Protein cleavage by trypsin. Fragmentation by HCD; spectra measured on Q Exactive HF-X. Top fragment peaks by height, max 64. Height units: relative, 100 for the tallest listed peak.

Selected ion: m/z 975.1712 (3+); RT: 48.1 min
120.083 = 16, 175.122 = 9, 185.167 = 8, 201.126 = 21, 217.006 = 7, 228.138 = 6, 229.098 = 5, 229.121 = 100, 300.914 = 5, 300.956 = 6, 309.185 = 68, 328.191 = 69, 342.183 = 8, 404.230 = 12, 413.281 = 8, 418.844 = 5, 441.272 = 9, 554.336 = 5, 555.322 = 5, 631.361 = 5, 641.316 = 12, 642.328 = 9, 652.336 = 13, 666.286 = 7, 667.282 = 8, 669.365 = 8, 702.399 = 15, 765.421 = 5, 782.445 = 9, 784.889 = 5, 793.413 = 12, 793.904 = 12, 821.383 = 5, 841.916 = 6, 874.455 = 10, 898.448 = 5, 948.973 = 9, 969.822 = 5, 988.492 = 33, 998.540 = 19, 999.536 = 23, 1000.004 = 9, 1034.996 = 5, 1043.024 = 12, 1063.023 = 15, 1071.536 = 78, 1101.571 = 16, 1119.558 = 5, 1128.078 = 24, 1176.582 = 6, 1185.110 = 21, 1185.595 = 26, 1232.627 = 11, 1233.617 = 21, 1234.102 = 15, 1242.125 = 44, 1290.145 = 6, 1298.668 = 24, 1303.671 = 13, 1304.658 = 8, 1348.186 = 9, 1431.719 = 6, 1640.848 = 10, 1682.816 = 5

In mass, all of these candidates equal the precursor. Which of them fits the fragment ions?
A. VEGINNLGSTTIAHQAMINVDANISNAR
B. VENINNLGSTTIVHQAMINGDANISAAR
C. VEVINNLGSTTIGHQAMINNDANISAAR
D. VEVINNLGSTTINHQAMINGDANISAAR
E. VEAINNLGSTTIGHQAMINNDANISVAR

Best fit: D

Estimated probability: 0.99
Fragment annotation:
mz,ion
175.122,y1
201.126,a2
228.138,internal IN
229.098,internal NN
229.121,b2
328.191,b3
342.183,internal INN
404.230,y4
413.281,a4
441.272,b4
555.322,b5
631.361,y6
652.336,y13^2
669.365,b6
702.399,y7
765.421,b7-17
782.445,b7
784.889,y15^2
841.916,y16^2
874.455,y9
898.448,y17^2
948.973,y18^2
988.492,y10
1043.024,y20^2
1063.023,y21-17^2
1071.536,y21^2
1101.571,y11
1119.558,y22-17^2
1128.078,y22^2
1176.582,y23-17^2
1185.110,y23^2
1232.627,y12
1233.617,y24-17^2
1242.125,y24^2
1290.145,y25-17^2
1298.668,y25^2
1303.671,y13
1348.186,y26^2
1431.719,y14
1682.816,y16